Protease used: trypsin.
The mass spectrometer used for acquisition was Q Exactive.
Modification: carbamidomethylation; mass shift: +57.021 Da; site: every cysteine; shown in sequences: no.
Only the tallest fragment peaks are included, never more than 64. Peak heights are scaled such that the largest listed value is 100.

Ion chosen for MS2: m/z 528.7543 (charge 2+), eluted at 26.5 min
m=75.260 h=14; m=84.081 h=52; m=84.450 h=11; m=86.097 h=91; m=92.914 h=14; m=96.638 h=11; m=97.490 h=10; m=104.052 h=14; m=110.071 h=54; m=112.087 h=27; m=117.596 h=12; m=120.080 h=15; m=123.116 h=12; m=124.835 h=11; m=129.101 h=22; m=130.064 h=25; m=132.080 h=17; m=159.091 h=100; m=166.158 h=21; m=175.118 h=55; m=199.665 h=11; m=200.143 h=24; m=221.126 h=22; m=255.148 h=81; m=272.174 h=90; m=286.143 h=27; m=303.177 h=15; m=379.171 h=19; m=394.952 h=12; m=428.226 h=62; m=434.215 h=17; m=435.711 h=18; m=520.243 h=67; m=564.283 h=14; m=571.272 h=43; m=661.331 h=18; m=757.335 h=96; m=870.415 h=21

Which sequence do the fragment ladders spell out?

Neutral mass 1055.494 Da (precursor m/z 528.7543, 2+).

y-ion series, C-terminus onward, starting at 19.018 (water plus a proton):
y1 175.118: +156.100 = R
y2 303.177: +128.059 = Q
y3 434.215: +131.038 = M
y4 571.272: +137.057 = H
y? 757.335: +186.063 = a gap that could be W, or A + D, or E + G
y? 870.415: +113.080 = L/I
Gap from the last y ion to MH+: 186.09 = W

So far the sequence reads WL[gap 186.063]HMQR, with masses in place of the unread parts. Leu and Ile weigh the same, so both are written L.

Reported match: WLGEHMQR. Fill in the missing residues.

186.063 = GE (calculated 186.064)
Whole peptide: calculated 1055.497 Da, measured 1055.494.

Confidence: 99%
Fragment annotation: {"159.091": "immonium W", "757.335": "y(6)", "86.097": "immonium L/I", "272.174": "a(2)", "520.243": "p-NH3²⁺", "175.118": "y(1)", "110.071": "immonium H", "571.272": "y(4)", "286.143": "y(4)²⁺", "112.087": "immonium R-NH3", "870.415": "y(7)", "379.171": "y(6)²⁺", "435.711": "y(7)²⁺", "434.215": "y(3)", "303.177": "y(2)", "104.052": "immonium M"}